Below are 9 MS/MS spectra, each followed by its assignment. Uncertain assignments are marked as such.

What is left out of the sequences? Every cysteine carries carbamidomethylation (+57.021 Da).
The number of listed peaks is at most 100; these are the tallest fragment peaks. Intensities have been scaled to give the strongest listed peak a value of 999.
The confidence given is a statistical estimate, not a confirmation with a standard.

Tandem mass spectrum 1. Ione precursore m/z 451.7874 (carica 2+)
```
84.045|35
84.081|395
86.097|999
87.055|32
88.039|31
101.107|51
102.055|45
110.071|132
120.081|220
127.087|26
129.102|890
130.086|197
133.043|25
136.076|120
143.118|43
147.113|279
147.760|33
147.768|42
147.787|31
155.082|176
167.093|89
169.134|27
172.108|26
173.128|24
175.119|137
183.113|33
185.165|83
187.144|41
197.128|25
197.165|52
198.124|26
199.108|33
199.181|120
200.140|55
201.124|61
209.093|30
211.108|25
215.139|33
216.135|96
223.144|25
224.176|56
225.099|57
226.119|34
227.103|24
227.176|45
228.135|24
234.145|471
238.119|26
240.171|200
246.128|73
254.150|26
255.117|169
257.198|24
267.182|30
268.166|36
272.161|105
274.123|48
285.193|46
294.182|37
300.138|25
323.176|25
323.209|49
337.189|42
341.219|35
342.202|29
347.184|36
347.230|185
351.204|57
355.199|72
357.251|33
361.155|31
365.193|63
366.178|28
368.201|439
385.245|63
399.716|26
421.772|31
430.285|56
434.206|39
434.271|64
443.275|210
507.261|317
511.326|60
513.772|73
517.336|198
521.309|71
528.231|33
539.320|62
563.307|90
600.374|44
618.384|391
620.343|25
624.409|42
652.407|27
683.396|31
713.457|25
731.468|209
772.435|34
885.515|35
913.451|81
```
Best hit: none found
Precursor neutral mass: 901.560 Da

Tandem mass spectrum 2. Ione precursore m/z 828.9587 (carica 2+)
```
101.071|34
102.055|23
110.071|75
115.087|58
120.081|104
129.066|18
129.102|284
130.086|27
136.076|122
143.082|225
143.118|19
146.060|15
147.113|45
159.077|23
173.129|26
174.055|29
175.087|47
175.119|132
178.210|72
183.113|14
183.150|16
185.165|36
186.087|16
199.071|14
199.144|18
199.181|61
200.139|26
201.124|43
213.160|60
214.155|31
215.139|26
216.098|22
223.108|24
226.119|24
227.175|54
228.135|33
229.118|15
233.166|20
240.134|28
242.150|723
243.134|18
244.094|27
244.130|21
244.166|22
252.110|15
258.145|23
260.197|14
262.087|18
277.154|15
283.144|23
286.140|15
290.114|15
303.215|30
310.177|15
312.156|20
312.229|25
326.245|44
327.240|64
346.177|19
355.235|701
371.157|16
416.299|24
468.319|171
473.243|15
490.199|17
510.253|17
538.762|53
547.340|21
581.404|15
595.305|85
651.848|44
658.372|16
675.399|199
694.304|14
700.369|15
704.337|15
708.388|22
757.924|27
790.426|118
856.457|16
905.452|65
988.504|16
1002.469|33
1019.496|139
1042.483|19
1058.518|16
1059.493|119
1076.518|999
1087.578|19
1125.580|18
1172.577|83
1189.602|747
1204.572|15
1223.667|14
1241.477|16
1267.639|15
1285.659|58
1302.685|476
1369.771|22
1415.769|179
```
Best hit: [Acetyl]-VVILLGNDDQMIKR isolated at M+1 (0.99)
Theoretical neutral mass: 1654.9076 Da | Precursor neutral mass: 1655.903 Da (M+1 peak)
Interpreted peaks: 101.071 [imm Q], 175.119 [y1], 199.181 [int IL-CO], 213.160 [a2], 216.098 [int DQ-CO], 227.175 [int IL], 244.094 [int DQ], 303.215 [y2], 326.245 [a3], 416.299 [y3], 510.253 [y8++], 538.762 [y9++], 547.340 [y4], 595.305 [y10++], 651.848 [y11++], 658.372 [y5-NH3], 675.399 [y5], 708.388 [y12++], 757.924 [y13++], 790.426 [y6], 905.452 [y7], 1002.469 [y8-NH3], 1019.496 [y8], 1059.493 [y9-NH3], 1076.518 [y9], 1172.577 [y10-NH3], 1189.602 [y10], 1285.659 [y11-NH3], 1302.685 [y11], 1415.769 [y12]

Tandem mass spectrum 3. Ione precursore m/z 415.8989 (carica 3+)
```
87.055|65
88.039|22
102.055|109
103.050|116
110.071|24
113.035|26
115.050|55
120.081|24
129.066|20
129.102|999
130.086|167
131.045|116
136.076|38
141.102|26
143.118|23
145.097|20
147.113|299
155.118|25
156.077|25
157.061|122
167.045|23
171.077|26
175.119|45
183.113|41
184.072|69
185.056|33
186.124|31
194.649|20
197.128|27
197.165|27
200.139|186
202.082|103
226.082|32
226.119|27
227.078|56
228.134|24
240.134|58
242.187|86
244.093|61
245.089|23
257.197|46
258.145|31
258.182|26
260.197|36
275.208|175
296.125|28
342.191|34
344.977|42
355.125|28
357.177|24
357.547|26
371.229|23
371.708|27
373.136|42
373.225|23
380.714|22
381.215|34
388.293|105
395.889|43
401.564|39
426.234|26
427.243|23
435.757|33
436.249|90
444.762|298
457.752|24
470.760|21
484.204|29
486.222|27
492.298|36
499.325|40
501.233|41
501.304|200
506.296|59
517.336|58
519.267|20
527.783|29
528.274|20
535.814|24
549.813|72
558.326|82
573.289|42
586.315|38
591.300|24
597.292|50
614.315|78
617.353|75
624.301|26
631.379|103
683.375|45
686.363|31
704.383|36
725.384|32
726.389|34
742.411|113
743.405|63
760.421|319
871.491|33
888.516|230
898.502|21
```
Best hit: [Acetyl]-SNIKENEIKK isolated at M+1 (0.99)
Theoretical neutral mass: 1243.6772 Da | Precursor neutral mass: 1244.675 Da (M+1 peak)
Interpreted peaks: 87.055 [imm N], 102.055 [a1], 129.102 [y1-H2O], 130.086 [y1-NH3], 147.113 [y1], 194.649 [y3++], 200.139 [int NI-CO], 226.082 [b2-H2O], 228.134 [int NI], 240.134 [int KE-H2O], 242.187 [int IK], 244.093 [b2], 257.197 [y2-H2O], 258.145 [int KE], 258.182 [y2-NH3], 275.208 [y2], 355.125 [int ENE-H2O], 357.177 [b3], 371.229 [int IKE], 371.708 [y6-H2O++], 373.136 [int ENE], 380.714 [y6++], 381.215 [y6++ M+1], 388.293 [y3], 435.757 [y7-H2O++], 436.249 [y7-NH3++], 444.762 [y7++], 486.222 [int ENEI], 492.298 [y8-H2O++], 499.325 [y4-H2O], 501.233 [int KENE], 501.304 [y8++], 517.336 [y4], 558.326 [y9++], 586.315 [a5], 597.292 [b5-NH3], 614.315 [b5], 631.379 [y5], 742.411 [y6-H2O], 743.405 [y6-H2O M+1], 760.421 [y6], 871.491 [y7-NH3], 888.516 [y7]

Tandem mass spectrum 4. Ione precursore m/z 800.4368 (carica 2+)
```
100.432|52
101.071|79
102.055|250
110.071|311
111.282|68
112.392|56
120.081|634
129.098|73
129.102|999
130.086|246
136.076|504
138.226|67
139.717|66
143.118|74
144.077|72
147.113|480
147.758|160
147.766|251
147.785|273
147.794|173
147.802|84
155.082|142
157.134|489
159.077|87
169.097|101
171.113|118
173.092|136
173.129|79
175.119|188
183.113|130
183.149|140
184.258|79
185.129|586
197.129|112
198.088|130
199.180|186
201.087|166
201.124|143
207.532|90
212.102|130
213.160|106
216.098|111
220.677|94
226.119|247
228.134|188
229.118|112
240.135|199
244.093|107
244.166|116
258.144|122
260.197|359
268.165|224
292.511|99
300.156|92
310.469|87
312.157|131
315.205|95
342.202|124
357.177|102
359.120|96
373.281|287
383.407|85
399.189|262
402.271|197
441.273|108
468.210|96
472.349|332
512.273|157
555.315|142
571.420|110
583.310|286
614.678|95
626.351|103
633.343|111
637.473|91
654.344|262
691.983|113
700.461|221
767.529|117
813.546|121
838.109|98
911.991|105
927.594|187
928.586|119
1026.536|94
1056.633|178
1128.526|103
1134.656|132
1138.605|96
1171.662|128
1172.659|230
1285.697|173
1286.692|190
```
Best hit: LAENDENLEVVIIK isolated at M+1 (0.90)
Theoretical neutral mass: 1597.8563 Da | Precursor neutral mass: 1598.859 Da (M+1 peak)
Interpreted peaks: 102.055 [imm E], 129.102 [y1-H2O], 130.086 [y1-NH3], 147.113 [y1], 157.134 [a2], 185.129 [b2], 260.197 [y2], 342.202 [int LEV], 357.177 [int ENL], 359.120 [int END], 373.281 [y3], 441.273 [int LEVV], 472.349 [y4], 571.420 [y5], 700.461 [y6], 813.546 [y7], 927.594 [y8], 928.586 [y8 M+1], 1056.633 [y9], 1171.662 [y10], 1172.659 [y10 M+1], 1285.697 [y11], 1286.692 [y11 M+1]

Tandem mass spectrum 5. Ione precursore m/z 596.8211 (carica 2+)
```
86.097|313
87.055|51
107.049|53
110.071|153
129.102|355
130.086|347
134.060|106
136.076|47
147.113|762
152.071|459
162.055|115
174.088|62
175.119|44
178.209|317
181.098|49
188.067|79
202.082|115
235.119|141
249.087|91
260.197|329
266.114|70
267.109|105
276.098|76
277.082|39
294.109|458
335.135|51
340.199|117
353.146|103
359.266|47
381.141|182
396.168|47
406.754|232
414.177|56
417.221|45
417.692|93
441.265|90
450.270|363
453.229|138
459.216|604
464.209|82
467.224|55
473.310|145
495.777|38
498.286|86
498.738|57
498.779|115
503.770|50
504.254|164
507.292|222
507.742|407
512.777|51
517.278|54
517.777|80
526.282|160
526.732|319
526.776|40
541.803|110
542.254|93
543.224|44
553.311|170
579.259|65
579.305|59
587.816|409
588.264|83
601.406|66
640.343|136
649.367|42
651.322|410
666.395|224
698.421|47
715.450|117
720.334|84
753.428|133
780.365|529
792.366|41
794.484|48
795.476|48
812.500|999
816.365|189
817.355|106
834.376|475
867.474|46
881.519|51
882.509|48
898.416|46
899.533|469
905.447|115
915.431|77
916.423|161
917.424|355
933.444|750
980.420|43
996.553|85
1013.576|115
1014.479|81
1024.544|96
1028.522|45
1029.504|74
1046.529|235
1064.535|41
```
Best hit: unknown
Precursor neutral mass: 1191.628 Da

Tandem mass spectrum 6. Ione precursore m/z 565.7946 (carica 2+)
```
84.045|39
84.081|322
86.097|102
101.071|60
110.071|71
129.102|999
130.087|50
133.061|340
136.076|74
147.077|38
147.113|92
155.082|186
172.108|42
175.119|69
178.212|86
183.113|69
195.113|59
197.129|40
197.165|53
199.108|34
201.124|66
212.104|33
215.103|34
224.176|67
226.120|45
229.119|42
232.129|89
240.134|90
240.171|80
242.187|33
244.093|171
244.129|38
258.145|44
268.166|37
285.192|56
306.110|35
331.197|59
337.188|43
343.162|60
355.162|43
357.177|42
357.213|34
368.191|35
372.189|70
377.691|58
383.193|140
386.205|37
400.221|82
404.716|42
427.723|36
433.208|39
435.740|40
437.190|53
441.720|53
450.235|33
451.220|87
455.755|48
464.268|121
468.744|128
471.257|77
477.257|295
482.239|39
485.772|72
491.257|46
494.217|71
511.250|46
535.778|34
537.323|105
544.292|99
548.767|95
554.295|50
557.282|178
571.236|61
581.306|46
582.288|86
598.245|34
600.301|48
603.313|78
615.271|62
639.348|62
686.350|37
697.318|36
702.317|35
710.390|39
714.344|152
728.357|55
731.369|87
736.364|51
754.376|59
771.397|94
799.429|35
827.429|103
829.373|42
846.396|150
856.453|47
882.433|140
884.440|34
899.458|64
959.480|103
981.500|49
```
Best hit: no peptide assigned
Precursor neutral mass: 1129.575 Da

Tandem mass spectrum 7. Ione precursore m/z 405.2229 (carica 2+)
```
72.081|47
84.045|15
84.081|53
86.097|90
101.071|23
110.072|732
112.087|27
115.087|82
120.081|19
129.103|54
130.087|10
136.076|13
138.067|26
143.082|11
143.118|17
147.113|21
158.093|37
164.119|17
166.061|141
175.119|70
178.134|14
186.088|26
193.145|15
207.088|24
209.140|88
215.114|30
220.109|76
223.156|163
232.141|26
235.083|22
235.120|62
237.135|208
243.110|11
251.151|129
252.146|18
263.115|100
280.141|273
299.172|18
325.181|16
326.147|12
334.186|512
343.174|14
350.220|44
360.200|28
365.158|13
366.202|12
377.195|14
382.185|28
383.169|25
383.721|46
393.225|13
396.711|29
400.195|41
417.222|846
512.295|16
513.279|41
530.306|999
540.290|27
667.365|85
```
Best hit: [Acetyl]-VHLGQGR isolated at M+1 (0.90)
Theoretical neutral mass: 807.4351 Da | Precursor neutral mass: 808.431 Da (M+1 peak)
Interpreted peaks: 72.081 [imm V], 84.045 [imm Q-NH3], 86.097 [imm L/I], 101.071 [imm Q], 110.072 [imm H], 112.087 [imm R-NH3], 158.093 [y1-NH3], 175.119 [y1], 186.088 [int GQ], 215.114 [y2-NH3], 232.141 [y2], 243.110 [int GQG], 251.151 [a2], 299.172 [int LGQ], 334.186 [y6++], 343.174 [y3-NH3], 360.200 [y3], 400.195 [y4-NH3], 417.222 [y4], 513.279 [y5-NH3], 530.306 [y5], 667.365 [y6]

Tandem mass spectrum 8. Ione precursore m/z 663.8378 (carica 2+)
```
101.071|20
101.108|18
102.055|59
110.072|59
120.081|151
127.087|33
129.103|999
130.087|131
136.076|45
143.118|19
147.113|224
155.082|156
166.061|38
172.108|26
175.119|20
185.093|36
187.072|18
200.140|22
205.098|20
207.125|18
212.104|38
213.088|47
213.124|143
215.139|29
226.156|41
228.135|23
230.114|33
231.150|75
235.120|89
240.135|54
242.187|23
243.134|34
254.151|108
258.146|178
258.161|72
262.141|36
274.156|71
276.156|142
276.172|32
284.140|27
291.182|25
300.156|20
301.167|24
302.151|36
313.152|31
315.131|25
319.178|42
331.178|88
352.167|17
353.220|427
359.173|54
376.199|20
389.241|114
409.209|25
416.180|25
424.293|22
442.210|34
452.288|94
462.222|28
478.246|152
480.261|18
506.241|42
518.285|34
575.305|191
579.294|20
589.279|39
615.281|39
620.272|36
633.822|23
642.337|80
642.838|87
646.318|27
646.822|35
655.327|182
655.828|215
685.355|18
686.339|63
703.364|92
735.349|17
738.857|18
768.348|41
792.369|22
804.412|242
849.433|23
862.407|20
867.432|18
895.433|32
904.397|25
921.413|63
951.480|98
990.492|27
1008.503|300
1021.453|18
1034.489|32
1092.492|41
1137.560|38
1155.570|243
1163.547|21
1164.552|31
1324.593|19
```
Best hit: unknown
Precursor neutral mass: 1325.661 Da

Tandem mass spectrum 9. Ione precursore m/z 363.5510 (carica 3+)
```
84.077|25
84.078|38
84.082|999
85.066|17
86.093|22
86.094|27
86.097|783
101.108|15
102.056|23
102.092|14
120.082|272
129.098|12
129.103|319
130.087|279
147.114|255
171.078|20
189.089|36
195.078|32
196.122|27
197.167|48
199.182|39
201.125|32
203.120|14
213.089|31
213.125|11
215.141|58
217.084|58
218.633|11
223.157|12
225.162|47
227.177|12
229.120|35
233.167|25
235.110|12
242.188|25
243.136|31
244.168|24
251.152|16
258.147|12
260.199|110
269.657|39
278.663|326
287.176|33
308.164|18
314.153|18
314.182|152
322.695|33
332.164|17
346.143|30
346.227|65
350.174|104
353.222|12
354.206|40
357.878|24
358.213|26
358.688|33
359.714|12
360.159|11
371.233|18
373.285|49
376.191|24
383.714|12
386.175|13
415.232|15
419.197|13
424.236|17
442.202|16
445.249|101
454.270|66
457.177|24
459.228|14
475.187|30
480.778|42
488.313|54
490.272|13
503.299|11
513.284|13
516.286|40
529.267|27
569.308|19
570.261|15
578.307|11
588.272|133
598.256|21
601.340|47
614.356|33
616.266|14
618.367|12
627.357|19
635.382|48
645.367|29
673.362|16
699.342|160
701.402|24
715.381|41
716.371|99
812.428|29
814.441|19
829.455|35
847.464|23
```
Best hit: IPYLNN[Deamidated]ILK (0.95)
Theoretical neutral mass: 1087.6277 Da | Precursor neutral mass: 1087.631 Da
Interpreted peaks: 84.082 [imm K-NH3], 86.097 [imm L/I], 101.108 [imm K], 129.103 [y1-H2O], 130.087 [y1-NH3], 147.114 [y1], 242.188 [y2-H2O], 260.199 [y2], 357.878 [p-NH3+++], 358.213 [p-NH3+++ M+1], 373.285 [y3], 488.313 [y4], 601.340 [b5], 699.342 [b6-NH3], 716.371 [b6], 812.428 [b7-NH3], 829.455 [b7]

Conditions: This sample is of Borreliella burgdorferi origin. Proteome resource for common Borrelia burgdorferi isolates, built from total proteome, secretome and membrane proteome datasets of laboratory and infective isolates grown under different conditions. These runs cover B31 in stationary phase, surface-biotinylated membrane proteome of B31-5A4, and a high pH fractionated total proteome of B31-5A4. Cultured spirochetes; membrane proteins enriched by surface biotinylation, total proteome fractionated by high pH reversed-phase chromatography; tryptic digests analysed by LC-MS/MS (Q Exactive and other instruments).